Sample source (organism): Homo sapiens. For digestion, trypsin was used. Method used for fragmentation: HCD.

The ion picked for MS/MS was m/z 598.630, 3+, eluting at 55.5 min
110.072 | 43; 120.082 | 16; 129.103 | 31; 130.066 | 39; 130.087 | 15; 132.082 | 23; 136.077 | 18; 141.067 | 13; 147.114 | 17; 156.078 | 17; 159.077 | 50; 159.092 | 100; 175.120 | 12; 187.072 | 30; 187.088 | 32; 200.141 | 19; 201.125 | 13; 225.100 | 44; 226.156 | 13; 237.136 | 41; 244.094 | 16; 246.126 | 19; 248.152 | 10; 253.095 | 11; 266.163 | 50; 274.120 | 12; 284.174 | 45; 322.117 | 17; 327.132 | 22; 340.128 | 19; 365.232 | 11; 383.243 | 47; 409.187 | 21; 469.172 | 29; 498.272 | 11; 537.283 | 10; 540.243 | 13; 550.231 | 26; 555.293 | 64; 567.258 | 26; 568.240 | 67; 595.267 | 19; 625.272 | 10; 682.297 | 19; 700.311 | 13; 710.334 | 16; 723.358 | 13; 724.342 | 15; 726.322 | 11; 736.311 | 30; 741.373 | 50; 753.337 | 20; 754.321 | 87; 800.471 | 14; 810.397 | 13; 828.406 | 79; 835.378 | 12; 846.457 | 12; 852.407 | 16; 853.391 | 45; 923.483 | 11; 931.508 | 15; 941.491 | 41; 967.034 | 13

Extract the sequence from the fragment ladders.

The precursor at m/z 598.630 with charge 3+ has a neutral mass of 1792.868 Da.

We read the y series from the C-terminus, starting from water plus a proton (19.018):
y1 147.114: +128.096 = K
y2 284.174: +137.060 = H
y3 383.243: +99.069 = V
y4 498.272: +115.029 = D
y5 555.293: +57.021 = G
y6 741.373: +186.080 = W
y7 828.406: +87.033 = S
y8 941.491: +113.085 = L/I
From the final y ion to the whole peptide (MH+): 852.38 = a gap, left open

Starting from a proton (1.007), the b series reads from the N-terminus:
b2 225.100: +224.093 = tentatively H + S, order unknown
b3 340.128: +115.028 = D
b4 469.172: +129.044 = a gap consistent with E
b5 568.240: +99.068 = V
b6 754.321: +186.081 = W
b7 853.391: +99.070 = V

What the steps support is [gap 224.093]D[gap 129.044]VWVLSWGDVHK; they leave the rest open. I and L are not distinguished.

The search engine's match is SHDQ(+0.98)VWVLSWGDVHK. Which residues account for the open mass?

224.093 = SH (calculated 224.091)
129.044 = Q(+0.98) (calculated 129.043)
Whole peptide: calculated 1792.853 Da, measured 1792.868.

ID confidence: 0.99
Fragment annotation:
147.114	y1
284.174	y2
383.243	y3
498.272	y4
555.293	y5
741.373	y6
828.406	y7
941.491	y8
225.100	b2
340.128	b3
469.172	b4
568.240	b5
754.321	b6
853.391	b7
129.103	y1-18
130.087	y1-17
266.163	y2-18
365.232	y3-18
537.283	y5-18
723.358	y6-18
724.342	y6-17
810.397	y7-18
923.483	y8-18
322.117	b3-18
550.231	b5-18
736.311	b6-18
835.378	b7-18
540.243	a5
726.322	a6
201.125	LS internal
237.136	VH internal
246.126	SW-28 internal
253.095	HD internal
274.120	SW internal
409.187	GDVH internal
110.072	imm H
159.092	imm W